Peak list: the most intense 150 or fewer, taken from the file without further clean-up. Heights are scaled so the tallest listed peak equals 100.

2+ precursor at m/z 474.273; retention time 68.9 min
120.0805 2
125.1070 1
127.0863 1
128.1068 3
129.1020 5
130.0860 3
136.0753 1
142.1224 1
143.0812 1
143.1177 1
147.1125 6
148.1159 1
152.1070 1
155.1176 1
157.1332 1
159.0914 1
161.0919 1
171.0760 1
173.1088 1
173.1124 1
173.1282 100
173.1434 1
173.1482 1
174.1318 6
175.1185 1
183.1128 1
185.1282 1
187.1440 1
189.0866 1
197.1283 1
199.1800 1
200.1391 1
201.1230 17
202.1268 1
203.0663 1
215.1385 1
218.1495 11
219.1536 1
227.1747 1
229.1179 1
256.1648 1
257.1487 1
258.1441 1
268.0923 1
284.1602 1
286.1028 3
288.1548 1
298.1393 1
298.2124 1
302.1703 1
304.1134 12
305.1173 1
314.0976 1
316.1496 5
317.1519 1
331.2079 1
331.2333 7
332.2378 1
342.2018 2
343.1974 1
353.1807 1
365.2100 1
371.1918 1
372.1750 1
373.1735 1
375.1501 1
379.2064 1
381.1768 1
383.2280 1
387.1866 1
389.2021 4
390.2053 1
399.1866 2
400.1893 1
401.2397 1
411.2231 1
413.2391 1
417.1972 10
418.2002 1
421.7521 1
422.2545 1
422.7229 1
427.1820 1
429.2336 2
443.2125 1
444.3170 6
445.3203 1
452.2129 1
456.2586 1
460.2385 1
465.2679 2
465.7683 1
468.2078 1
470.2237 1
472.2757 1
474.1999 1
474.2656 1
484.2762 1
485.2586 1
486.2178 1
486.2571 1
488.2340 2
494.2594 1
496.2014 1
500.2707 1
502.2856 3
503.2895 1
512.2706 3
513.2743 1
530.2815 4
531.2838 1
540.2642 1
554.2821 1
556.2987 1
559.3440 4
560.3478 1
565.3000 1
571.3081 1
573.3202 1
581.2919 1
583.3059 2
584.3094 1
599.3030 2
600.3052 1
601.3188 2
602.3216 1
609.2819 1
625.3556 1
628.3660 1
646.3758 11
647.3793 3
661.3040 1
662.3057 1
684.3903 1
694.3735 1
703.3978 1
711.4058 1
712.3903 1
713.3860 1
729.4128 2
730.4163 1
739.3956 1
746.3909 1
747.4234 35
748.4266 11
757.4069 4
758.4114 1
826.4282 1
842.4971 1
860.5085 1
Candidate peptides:
1) SLTSDLLAK (prob. 99%)
Mods: none
Chemical formula: C41H74N10O15
Cleavages seen: 8 of 8
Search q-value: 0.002
From protein: Photosystem I reaction center subunit N, chloroplastic (AXG93_2779s1190, A0A176W4N1)
Residues: 79-87
Organism: Marchantia polymorpha
Neutral mass: 946.531 Da
Cleavage: one end was not made by the enzyme
Residues the ladder does not order: none
Explained peaks: 147.1125 [y1] | 218.1495 [y2] | 331.2333 [y3] | 444.3170 [y4] | 559.3440 [y5] | 646.3758 [y6] | 747.4234 [y7] | 860.5085 [y8] | 201.1230 [b2] | 302.1703 [b3] | 389.2021 [b4] | 129.1020 [y1-H2O] | 130.0860 [y1-NH3] | 200.1391 [y2-H2O] | 628.3660 [y6-H2O] | 729.4128 [y7-H2O] | 365.2100 [y7-H2O^2] | 842.4971 [y8-H2O] | 421.7521 [y8-H2O^2] | 183.1128 [b2-H2O] | 284.1602 [b3-H2O] | 371.1918 [b4-H2O] | 486.2178 [b5-H2O] | 599.3030 [b6-H2O] | 712.3903 [b7-H2O] | 173.1282 [a2] | 465.2679 [prec-H2O^2] | 157.1332 [LA-CO internal] | 161.0919 [TS-CO internal] | 171.0760 [TS-H2O internal] | 185.1282 [LA internal] | 187.1440 [LT-CO internal] | 189.0866 [TS internal] | 197.1283 [LT-H2O internal] | 199.1800 [LL-CO internal] | 203.0663 [SD internal] | 215.1385 [LT internal] | 227.1747 [LL internal] | 229.1179 [DL internal] | 286.1028 [TSD-H2O internal] | 298.1393 [SDL-H2O internal] | 298.2124 [LLA internal] | 304.1134 [TSD internal] | 316.1496 [SDL internal] | 342.2018 [DLL internal] | 413.2391 [DLLA internal] | 417.1972 [LTSD internal] | 429.2336 [SDLL internal] | 148.1159 [y1+i] | 174.1318 [a2+i] | 202.1268 [b2+i] | 219.1536 [y2+i] | 305.1173 [TSD internal+i] | 317.1519 [SDL internal+i] | 332.2378 [y3+i] | 390.2053 [b4+i] | 418.2002 [LTSD internal+i] | 422.2545 [y8-H2O^2+i] | 445.3203 [y4+i] | 465.7683 [prec-H2O^2+i] | 560.3478 [y5+i] | 600.3052 [b6-H2O+i] | 647.3793 [y6+i] | 730.4163 [y7-H2O+i] | 748.4266 [y7+i]

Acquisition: The biological material was derived from Marchantia polymorpha. Cleaved with trypsin. MS2 spectra: HCD, acquired on Orbitrap Exploris 480.